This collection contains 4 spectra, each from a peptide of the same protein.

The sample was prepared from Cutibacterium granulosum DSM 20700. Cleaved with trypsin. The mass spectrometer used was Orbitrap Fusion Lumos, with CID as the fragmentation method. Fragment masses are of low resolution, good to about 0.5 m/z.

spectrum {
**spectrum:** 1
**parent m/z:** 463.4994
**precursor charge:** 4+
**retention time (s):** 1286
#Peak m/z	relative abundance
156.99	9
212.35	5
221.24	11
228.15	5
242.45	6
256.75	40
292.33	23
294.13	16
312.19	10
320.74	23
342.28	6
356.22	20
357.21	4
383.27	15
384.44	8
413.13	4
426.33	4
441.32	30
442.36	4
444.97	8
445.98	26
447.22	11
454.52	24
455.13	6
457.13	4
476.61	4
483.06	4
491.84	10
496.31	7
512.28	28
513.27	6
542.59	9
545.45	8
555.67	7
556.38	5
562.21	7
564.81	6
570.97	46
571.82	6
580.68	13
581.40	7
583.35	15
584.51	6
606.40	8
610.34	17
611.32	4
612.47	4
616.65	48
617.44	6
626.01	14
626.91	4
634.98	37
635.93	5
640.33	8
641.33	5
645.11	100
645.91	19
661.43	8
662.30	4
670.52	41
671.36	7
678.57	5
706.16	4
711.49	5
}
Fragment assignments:
mz,ion
221.24,b3++
256.75,b4++
292.33,b5++
294.13,b2+
312.19,y2+
320.74,b6++
383.27,y3+
441.32,b3+ or y8++
491.84,y9++
496.31,y4+
512.28,b4+
513.27,b4+ isotope
542.59,y10++
564.81,b12++
570.97,y11++
583.35,b5+
584.51,b5+ isotope
606.40,y12++
610.34,y5+
611.32,y5+ isotope
626.01,y13-H2O++
634.98,y13++
640.33,b6+
670.52,y14++
711.49,b7+
Leading candidate: RHFAAGAGTTGTINLAHR
Probability: 0.99

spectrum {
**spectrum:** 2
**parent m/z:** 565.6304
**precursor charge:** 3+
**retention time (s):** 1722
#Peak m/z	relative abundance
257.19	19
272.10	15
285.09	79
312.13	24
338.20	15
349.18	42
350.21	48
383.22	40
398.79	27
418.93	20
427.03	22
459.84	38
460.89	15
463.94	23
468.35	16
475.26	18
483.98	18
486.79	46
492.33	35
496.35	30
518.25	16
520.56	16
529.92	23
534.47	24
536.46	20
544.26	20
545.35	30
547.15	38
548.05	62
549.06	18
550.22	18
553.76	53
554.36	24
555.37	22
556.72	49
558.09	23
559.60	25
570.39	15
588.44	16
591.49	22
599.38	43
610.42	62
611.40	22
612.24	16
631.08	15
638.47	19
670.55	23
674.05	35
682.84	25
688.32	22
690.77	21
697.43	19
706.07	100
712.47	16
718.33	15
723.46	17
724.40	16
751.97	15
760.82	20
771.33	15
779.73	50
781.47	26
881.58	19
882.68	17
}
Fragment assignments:
mz,ion
257.19,a2+
285.09,b2+
312.13,y2+
338.20,b3-H2O+
383.22,y3+
486.79,b11++
496.35,y4+
610.42,y5+
611.40,y5+ isotope
670.55,y14++
706.07,y15++
723.46,y6+
760.82,b16++
779.73,y16++
881.58,y8+
Leading candidate: HFAAGAGTTGTINLAHR
Probability: 0.99

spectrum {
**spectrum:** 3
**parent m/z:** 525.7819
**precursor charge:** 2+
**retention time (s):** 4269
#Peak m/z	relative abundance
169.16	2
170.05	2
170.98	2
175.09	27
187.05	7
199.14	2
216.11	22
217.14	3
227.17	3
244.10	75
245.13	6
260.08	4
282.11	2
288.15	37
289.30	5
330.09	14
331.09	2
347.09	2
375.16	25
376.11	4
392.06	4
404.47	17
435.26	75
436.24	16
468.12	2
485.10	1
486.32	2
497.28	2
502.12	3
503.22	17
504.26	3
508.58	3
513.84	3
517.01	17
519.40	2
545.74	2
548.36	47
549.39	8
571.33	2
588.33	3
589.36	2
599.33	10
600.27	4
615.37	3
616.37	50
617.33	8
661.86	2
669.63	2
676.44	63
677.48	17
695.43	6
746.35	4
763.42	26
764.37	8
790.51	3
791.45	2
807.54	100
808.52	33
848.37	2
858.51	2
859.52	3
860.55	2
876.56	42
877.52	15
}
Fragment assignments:
mz,ion
175.09,y1+
216.11,a2+
244.10,b2+
288.15,y2+
347.09,a3+
375.16,b3+
376.11,b3+ isotope
404.47,y6++
435.26,y3+
436.24,y3+ isotope
497.28,y7++
503.22,b4+
504.26,b4+ isotope
517.01,parent-H2O++
548.36,y4+
549.39,y4+ isotope
588.33,a5+
599.33,b5-NH3+
600.27,b5-NH3+ isotope
616.37,b5+
617.33,b5+ isotope
676.44,y5+
677.48,y5+ isotope
746.35,b6-NH3+
763.42,b6+
764.37,b6+ isotope
790.51,y6-NH3+
791.45,y6-NH3+ isotope
807.54,y6+
808.52,y6+ isotope
858.51,b7-H2O+
859.52,b7-NH3+
876.56,b7+
877.52,b7+ isotope
Leading candidate: GWMQLFLR
Probability: 0.99

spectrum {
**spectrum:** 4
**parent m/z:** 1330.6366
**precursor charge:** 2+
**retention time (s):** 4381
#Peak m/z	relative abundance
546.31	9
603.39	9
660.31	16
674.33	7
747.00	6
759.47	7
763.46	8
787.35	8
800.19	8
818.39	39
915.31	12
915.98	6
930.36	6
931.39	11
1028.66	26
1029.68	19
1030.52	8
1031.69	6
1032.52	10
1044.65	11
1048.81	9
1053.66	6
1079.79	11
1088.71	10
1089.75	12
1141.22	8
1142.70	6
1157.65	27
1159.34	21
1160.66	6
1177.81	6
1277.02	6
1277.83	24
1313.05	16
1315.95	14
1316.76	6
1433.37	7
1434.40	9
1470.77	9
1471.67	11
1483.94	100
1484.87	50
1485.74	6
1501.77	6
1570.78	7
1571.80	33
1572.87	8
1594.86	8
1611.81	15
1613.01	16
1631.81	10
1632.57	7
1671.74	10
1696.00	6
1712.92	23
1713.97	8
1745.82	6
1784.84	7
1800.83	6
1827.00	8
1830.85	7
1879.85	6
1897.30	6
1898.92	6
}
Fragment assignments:
mz,ion
546.31,y4+
603.39,y5+
674.33,y6+
787.35,y7+
818.39,b8-NH3+
915.31,y8+
930.36,b9-H2O+
931.39,b9-NH3+
1032.52,b10-NH3+
1044.65,y9+
1157.65,y10+
1160.66,b11-NH3+
1315.95,y12+
1316.76,y12+ isotope
1483.94,y14+
1484.87,y14+ isotope
1594.86,y15-NH3+
1611.81,y15+
1696.00,y16-NH3+
1712.92,y16+
1713.97,y16+ isotope
1745.82,b17+
Leading candidate: QGSFDDNALTQPAGTLEQLAGGQWR
Probability: 0.99

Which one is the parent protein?
Glutamine-dependent NAD(+) synthetase (nadE, A0A9X5LTA4).

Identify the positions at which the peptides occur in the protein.
RHFAAGAGTTGTINLAHR (136-153), HFAAGAGTTGTINLAHR (137-153), QGSFDDNALTQPAGTLEQLAGGQWR (346-370), GWMQLFLR (686-693).

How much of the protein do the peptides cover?
51 of 744 residues, which is 7%.